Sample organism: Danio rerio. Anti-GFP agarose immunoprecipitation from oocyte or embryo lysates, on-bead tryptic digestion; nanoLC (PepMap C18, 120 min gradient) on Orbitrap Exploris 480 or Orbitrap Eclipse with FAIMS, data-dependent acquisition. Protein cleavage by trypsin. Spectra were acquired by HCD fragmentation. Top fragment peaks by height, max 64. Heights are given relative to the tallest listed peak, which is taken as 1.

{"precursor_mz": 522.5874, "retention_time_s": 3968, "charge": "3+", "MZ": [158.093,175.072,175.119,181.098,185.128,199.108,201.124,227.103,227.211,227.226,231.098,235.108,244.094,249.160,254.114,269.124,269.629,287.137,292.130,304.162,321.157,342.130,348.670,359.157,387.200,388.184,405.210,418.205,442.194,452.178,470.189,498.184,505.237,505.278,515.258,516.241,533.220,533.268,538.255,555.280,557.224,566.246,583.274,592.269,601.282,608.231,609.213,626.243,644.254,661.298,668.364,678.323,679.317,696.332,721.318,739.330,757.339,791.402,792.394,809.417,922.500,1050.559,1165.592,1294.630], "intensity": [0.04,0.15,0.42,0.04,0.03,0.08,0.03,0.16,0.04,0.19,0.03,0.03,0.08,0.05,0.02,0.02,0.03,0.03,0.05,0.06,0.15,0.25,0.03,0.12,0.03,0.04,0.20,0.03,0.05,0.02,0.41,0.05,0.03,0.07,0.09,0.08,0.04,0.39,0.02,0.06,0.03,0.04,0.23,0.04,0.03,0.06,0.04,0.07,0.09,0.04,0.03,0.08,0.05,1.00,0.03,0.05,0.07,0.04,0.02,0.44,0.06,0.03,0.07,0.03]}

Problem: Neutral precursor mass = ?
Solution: Computed: 1564.740 Da. Method: (m/z − 1.00728) × 3.

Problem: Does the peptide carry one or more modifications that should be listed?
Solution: No reportable modification.

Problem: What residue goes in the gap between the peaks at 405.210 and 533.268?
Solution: A difference of 128.058 is observed; it matches glutamine (Q), residue mass 128.059.

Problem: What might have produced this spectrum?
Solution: SSPEDQILYQTER
Assignment confidence: 99%

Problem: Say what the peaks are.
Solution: y1 at 175.119, y2 at 304.162, y3 at 405.210, y4 at 533.268, y5 at 696.332, y5 2+ at 348.670, y6 at 809.417, y7 at 922.500, y8 at 1050.559, y9 at 1165.592, y10 at 1294.630, b2 at 175.072, b6 at 644.254, b7 at 757.339, y1-NH3 at 158.093, y2-NH3 at 287.137, y3-H2O at 387.200, y3-NH3 at 388.184, y4-H2O at 515.258, y4-NH3 at 516.241, y5-H2O at 678.323, y6-H2O at 791.402, y6-NH3 at 792.394, b3-H2O at 254.114, b5-H2O at 498.184, b6-H2O at 626.243, b7-H2O at 739.330, int(PE-CO) at 199.108, int(PE) at 227.103, int(TE) at 231.098, int(DQ) at 244.094, int(YQ) at 292.130, int(PED) at 342.130, int(QTE) at 359.157, int(PEDQ) at 470.189, int(PEDQI) at 583.274

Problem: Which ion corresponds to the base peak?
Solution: The peak at m/z 696.332 belongs to y5, i.e. the last 5 residues (YQTER), charge 1+.

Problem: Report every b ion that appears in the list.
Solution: b2, b6 and b7.

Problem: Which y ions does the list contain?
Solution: y1, y2, y3, y4, y5, y6, y7, y8, y9 and y10.

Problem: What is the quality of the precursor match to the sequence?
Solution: The m/z calculates to 522.5862, so the error is +2.2 ppm.